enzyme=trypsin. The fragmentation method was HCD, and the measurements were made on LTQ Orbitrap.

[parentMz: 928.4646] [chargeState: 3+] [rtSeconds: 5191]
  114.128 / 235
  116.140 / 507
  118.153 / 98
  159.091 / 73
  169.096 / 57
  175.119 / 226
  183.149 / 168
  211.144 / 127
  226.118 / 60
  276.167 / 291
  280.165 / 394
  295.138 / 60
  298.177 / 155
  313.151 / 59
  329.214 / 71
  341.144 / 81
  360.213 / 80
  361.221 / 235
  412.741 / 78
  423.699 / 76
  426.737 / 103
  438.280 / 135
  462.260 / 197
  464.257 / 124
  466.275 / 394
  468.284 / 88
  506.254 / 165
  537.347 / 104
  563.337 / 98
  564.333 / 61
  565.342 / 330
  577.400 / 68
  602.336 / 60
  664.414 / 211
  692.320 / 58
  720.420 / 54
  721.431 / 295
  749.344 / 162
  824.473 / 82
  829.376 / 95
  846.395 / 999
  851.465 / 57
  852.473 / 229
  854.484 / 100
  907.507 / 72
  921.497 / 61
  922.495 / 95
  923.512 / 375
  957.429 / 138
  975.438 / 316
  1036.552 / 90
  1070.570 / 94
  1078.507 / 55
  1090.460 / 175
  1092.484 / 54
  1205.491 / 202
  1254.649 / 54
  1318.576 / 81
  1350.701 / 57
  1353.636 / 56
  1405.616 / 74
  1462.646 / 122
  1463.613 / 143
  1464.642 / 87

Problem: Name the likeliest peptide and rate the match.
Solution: (me2+4)-LGQHVVGMAPLSVGSLDDEPGGETETR
Match confidence: strong, 90%

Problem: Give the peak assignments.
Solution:
ion	m/z
y1	175.119
y2	276.167
y4	506.254
y6	692.320
y7	749.344
y8	846.395
y8^2+	423.699
y9	975.438
y10	1090.460
y11	1205.491
y12	1318.576
y13	1405.616
y14	1462.646
b4	468.284
b8	854.484
y8-17	829.376
y9-18	957.429
b9-18	907.507
a1	118.153
int PLS-18	280.165
int PLS	298.177
int EPGG	341.144

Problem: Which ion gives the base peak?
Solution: m/z 846.395 is labelled y8, which refers to the last 8 residues (PGGETETR), charge 1+.

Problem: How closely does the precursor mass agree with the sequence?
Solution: The error is -0.9 ppm relative to the theoretical m/z of 928.4655.

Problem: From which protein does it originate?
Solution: Elongation factor Ts, mitochondrial (Tsfm, Q9CZR8), residues 255 to 281.